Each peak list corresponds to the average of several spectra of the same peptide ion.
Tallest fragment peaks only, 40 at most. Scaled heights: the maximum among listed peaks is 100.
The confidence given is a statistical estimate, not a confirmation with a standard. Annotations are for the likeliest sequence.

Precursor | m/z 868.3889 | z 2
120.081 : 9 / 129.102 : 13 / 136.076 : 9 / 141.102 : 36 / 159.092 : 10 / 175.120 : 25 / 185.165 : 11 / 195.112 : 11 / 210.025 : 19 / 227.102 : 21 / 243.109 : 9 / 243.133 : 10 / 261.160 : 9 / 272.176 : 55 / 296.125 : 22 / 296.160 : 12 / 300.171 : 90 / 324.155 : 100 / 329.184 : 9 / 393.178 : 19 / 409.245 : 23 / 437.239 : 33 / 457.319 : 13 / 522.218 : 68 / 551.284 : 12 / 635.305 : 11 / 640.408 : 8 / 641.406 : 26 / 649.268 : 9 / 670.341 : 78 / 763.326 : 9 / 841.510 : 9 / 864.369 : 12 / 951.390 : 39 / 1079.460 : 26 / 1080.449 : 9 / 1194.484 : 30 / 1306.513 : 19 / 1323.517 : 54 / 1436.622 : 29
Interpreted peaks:
imm W: 159.092
y1: 175.120
int. IE: 243.133
a2: 272.176
b2: 300.171
y6: 649.268
y7: 763.326
y8: 864.369
y9: 951.390
y10: 1079.460
y10 isotope: 1080.449
y11: 1194.484
y12-NH3: 1306.513
y12: 1323.517
y13: 1436.622
Top candidate: IWIEDQSTNCGENAR (prob. 0.99)
Elemental formula: C71H110N22O27S | Species: Escherichia coli | Stretches of unproven order: I1-W2, C10-A14

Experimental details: Source organism: Escherichia coli. The fragmentation method was HCD.